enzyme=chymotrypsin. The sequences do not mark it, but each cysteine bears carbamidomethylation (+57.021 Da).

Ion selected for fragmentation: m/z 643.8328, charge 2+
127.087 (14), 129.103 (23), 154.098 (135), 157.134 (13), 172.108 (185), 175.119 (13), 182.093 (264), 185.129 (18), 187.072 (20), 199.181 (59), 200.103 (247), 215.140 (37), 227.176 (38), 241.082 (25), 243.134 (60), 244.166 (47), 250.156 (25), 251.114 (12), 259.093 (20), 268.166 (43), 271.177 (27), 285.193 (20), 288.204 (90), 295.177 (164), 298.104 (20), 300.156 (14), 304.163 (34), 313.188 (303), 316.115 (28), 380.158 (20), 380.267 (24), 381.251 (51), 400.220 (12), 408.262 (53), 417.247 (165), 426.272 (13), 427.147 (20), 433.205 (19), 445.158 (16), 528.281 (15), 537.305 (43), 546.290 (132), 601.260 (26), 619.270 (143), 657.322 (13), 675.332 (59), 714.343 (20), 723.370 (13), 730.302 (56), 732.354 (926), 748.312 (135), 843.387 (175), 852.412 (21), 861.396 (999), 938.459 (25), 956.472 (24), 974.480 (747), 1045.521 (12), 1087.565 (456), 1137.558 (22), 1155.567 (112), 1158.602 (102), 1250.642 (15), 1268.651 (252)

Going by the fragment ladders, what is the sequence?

Precursor m/z = 643.8328, charge = 2+, neutral mass = 1285.651 Da.

In the y series, reading runs from the C-terminus and begins at water plus a proton (19.018):
y2 288.204: +269.186 = a mass that would fit L/I + R
y3 417.247: +129.043 = E
y4 546.290: +129.043 = E
y5 675.332: +129.042 = E
y6 732.354: +57.022 = G
y7 861.396: +129.042 = E
y8 974.480: +113.084 = L/I
y9 1087.565: +113.085 = L/I
y10 1158.602: +71.037 = A
From: last y ion; to: whole peptide (MH+); difference: 128.06 = Q

b ladder (N-terminus first), start = proton (1.007):
b2 200.103: +199.096 = a mass that would fit A + Q
b3 313.188: +113.085 = L/I
b4 426.272: +113.084 = L/I
b 1155.567: +729.295 = a gap that this step does not resolve
Last b -> MH+ - H2O (whole peptide): 113.08 = L/I

Between the cleavages of b 1155.567 and y 288.204, by the precursor mass: 156.11 = R

Peptide: QALLEGEEERL | calculated mass: 1285.651 Da. Note that the steps do not separate L from I.

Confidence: confident
Annotation:
157.13	int(AL-CO)
172.11	a2+
182.09	b2-H2O+
185.13	int(AL)
187.07	int(EG)
199.18	int(LL-CO)
200.10	b2+
215.14	int(LE-CO)
227.18	int(LL)
241.08	int(EE-H2O)
243.13	int(LE)
259.09	int(EE)
271.18	y2-NH3+
285.19	a3+
288.20	y2+
295.18	b3-H2O+
298.10	int(EGE-H2O)
300.16	int(LEG)
313.19	b3+
316.12	int(EGE)
400.22	y3-NH3+
408.26	b4-H2O+
417.25	y3+
426.27	b4+
445.16	int(EGEE)
528.28	y4-H2O+
537.31	b5-H2O+
546.29	y4+
657.32	y5-H2O+
675.33	y5+
714.34	y6-H2O+
723.37	b7-H2O+
732.35	y6+
843.39	y7-H2O+
852.41	b8-H2O+
861.40	y7+
956.47	y8-H2O+
974.48	y8+
1087.57	y9+
1137.56	b10-H2O+
1155.57	b10+
1158.60	y10+